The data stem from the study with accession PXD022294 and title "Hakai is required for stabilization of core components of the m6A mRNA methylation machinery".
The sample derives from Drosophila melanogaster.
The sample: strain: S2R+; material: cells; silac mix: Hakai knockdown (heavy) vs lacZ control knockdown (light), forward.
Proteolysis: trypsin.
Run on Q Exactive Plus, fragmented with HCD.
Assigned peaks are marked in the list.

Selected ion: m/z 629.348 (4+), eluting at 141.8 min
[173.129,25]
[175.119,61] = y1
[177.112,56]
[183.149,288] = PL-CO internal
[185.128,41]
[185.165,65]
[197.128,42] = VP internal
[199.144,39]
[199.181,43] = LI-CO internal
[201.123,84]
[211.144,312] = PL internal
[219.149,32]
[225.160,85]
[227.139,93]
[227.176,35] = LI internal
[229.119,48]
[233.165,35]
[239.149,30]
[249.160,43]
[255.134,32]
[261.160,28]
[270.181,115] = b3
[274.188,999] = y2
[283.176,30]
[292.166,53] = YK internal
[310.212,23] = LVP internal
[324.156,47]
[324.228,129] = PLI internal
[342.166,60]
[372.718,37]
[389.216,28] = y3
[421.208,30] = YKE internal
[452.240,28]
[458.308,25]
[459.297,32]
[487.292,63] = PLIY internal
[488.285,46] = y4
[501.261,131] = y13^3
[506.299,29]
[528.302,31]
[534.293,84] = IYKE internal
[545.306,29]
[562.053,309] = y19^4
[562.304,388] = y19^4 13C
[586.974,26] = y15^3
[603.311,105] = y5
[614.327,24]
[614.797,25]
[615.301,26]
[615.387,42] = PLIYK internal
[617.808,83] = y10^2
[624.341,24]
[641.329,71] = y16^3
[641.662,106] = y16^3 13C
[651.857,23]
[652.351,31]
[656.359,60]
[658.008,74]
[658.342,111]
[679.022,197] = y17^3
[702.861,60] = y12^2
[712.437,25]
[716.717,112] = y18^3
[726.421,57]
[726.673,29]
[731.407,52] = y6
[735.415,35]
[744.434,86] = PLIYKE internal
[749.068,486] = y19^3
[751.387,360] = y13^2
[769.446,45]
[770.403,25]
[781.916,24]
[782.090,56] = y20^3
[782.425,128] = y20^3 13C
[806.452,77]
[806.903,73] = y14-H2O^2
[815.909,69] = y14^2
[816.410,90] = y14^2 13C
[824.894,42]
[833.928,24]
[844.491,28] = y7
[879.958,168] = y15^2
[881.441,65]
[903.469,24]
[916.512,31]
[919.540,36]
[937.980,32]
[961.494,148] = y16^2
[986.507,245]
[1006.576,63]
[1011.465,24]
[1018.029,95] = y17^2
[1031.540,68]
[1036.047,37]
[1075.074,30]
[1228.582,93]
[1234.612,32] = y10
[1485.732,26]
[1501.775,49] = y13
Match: GLVPLIYKEPGLGDW(diox)LKDVDVR (85%)
Molecular formula: C116H184N28O34; Theoretical neutral mass: 2513.3530 Da; Bonds covered: 17 of 21; Source protein: Pyruvate kinase (Pyk, O62619); Location: 470-491; Organism: Drosophila melanogaster